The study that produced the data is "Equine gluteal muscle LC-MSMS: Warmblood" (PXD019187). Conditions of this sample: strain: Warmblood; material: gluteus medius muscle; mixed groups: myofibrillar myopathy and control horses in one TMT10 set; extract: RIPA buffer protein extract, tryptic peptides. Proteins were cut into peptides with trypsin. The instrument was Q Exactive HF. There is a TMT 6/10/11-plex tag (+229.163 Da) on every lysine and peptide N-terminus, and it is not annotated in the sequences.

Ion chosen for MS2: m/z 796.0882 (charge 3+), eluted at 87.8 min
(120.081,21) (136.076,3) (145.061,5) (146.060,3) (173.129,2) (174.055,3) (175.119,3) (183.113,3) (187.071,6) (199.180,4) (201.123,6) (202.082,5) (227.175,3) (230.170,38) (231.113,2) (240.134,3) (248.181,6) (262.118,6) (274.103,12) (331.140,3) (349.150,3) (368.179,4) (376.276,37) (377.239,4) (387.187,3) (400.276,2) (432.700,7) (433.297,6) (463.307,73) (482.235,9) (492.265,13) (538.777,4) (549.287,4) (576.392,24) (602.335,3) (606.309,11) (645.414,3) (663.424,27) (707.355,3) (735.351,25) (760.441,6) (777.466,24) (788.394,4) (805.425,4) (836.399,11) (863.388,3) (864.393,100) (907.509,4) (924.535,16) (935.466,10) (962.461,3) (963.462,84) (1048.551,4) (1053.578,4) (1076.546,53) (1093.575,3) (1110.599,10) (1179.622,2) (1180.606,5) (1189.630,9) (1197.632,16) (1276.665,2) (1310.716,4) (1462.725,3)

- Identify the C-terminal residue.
  That is lysine (K).

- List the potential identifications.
  FDGGEEVLISGEFNSLSK
Confidence: high, 99%

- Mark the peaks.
  imm. F (120.081), int(SG) (145.061), int(IS-CO) (173.129), int(IS-H2O) (183.113), int(GE) (187.071), int(LI-CO) (199.180), int(IS) (201.123), int(NS) (202.082), int(LI) (227.175), cleaved tag (230.170), int(FN) (262.118), int(SGE) (274.103), int(FNS-H2O) (331.140), int(FNS) (349.150), y1 (376.276), b1 (377.239), int(ISGE) (387.187), y2 (463.307), b2 (492.265), b3 (549.287), y3 (576.392), b4 (606.309), y4-H2O (645.414), y4 (663.424), a5 (707.355), b5 (735.351), y5-NH3 (760.441), y5 (777.466), a6 (836.399), b6 (864.393), y6-NH3 (907.509), y6 (924.535), a7 (935.466), b7 (963.462), a8 (1048.551), y7 (1053.578), b8 (1076.546), y8-NH3 (1093.575), y8 (1110.599), y9-H2O (1179.622), y9-NH3 (1180.606), b9 (1189.630), y9 (1197.632), b10 (1276.665), y10 (1310.716), b12 (1462.725)